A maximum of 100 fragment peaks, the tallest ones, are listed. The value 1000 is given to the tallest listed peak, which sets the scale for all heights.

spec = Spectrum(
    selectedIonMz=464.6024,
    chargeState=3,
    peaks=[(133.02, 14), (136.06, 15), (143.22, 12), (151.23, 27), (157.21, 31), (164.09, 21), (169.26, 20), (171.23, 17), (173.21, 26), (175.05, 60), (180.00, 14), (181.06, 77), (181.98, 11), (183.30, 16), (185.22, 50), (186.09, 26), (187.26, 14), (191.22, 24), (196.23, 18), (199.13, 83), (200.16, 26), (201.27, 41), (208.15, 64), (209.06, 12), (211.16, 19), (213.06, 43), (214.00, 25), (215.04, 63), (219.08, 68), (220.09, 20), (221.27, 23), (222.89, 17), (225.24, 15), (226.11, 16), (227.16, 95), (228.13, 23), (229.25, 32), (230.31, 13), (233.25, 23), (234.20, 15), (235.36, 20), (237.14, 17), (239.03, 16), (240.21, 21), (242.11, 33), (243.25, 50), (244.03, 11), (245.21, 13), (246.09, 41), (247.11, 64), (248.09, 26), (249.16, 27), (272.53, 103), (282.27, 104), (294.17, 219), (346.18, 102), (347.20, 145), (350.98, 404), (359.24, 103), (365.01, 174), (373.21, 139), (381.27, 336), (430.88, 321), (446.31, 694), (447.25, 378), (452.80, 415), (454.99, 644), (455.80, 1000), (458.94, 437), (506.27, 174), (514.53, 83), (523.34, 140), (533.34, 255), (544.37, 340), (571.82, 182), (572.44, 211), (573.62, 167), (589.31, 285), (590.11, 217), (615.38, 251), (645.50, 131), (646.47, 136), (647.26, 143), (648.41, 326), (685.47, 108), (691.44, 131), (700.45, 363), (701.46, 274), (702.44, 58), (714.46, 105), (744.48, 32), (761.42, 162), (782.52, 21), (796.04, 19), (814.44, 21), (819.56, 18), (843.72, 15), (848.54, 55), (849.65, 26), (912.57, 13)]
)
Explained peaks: 458.94 -> p-H2O+++ | 350.98 -> b6++ | 544.37 -> y4+ | 381.27 -> y3+ | 506.27 -> b8++ | 347.20 -> b3+ | 523.34 -> y8++ | 691.44 -> y5+ | 282.27 -> y2+ | 346.18 -> y5++ | 514.53 -> y8-H2O++ | 848.54 -> b7+ | 229.25 -> b2-NH3+ | 849.65 -> b7+ iso1 | 191.22 -> y3++
Putative IDs:
1. K[Label:2H(4)]LTPEQFYVTR[Label:13C(6)] (very strong, 99%)
Mods: a SILAC label on K1 and a heavy SILAC label on R11
Error: -0.0 ppm
Share of listed intensity explained: 22%
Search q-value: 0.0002
From protein: Methionine-R-sulfoxide reductase B2, mitochondrial (MSRB2, Q9Y3D2)
Location: 57-67
Organism: Homo sapiens
Residues the ladder does not order: K1-T3, P4-Q6, T10-R11

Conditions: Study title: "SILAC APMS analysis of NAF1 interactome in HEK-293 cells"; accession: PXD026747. Sample: Homo sapiens. Sample details: strain: Flp-In T-REx 293; material: cells; time: 3 h induction. The proteins had been digested by trypsin. The data come from LTQ Orbitrap Elite. Fragments were measured at unit resolution, so match them within 0.5 m/z.